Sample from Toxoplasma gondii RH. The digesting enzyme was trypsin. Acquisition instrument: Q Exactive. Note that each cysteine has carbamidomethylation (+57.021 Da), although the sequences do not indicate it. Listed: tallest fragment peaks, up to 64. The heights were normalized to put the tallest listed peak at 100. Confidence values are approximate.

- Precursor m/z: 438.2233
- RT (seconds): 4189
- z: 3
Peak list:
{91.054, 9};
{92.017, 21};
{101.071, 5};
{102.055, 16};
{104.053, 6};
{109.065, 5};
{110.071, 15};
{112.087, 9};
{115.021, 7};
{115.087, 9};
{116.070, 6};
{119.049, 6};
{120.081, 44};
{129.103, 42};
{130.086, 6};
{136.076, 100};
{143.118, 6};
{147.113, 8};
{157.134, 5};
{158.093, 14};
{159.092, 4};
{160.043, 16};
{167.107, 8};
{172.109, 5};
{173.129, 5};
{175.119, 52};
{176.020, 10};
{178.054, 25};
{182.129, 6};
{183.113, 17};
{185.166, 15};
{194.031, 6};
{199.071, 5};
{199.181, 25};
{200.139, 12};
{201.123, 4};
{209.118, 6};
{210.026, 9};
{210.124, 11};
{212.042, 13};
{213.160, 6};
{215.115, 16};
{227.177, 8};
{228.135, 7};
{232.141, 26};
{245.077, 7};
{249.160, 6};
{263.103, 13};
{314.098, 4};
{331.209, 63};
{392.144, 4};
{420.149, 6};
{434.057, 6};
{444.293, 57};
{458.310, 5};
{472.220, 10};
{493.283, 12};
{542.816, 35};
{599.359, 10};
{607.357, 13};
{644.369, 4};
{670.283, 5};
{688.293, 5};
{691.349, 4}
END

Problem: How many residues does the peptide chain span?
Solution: A total of 11 residues.

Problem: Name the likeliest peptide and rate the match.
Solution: QVFDESYLVGR, secure

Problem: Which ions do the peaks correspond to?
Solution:
ion	m/z
Imm-Y	136.076
y3	331.209
y4	444.293
y1	175.119
Imm-F	120.081
y2	232.141
y2-NH3	215.115
Imm-E	102.055
int LV-CO	185.166
y1-NH3	158.093
y5	607.357
int FD	263.103
a2	200.139
b2-H2O	210.124
b4-H2O	472.220
Imm-R-NH3	112.087
b2	228.135
int DE	245.077
int LV	213.160
a1	101.071
b6-H2O	688.293
int FDE	392.144

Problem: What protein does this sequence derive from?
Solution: pyruvate carboxylase (BN1205_032410, V4YQK1), residues 251 to 261.

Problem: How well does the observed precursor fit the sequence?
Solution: Since the calculated m/z is 438.2226, the error works out to +1.6 ppm.